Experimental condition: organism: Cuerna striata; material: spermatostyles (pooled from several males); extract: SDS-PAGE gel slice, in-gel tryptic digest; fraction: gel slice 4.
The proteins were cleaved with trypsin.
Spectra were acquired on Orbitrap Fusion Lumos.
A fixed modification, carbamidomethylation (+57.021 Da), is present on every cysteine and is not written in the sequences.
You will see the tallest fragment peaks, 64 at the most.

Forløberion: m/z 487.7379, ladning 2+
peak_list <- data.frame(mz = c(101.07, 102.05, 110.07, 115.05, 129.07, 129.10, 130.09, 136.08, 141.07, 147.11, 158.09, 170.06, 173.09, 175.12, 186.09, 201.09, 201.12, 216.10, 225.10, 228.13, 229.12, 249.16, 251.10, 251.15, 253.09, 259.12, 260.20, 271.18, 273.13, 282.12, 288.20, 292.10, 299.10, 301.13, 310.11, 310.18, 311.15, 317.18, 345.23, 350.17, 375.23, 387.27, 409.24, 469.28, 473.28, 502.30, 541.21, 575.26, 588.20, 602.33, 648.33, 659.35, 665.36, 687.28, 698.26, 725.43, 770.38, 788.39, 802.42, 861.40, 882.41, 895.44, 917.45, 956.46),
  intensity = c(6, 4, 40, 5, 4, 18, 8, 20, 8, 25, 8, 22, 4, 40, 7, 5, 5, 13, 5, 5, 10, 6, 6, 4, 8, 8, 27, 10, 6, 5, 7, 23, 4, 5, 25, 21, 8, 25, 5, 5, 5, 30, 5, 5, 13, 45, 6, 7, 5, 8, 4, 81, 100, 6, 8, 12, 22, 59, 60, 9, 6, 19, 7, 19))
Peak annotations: 110.07 = imm(H) | 136.08 = imm(Y) | 158.09 = y1-NH3 | 175.12 = y1 | 253.09 = internal DH | 271.18 = y2-NH3 | 273.13 = internal HY-CO | 282.12 = a3 | 288.20 = y2 | 292.10 = b3-H2O | 301.13 = internal HY | 310.11 = b3 | 387.27 = y3 | 502.30 = y4 | 588.20 = b5 | 648.33 = y5-NH3 | 665.36 = y5 | 687.28 = b6 | 802.42 = y6 | 917.45 = y7
Proposed sequence: GDHYDVLR
Estimated confidence: 0.99
Molecular formula: C42H63N13O14
Precursor error: -0.5 ppm
Share of listed intensity explained: 45%
Stretches of unproven order: none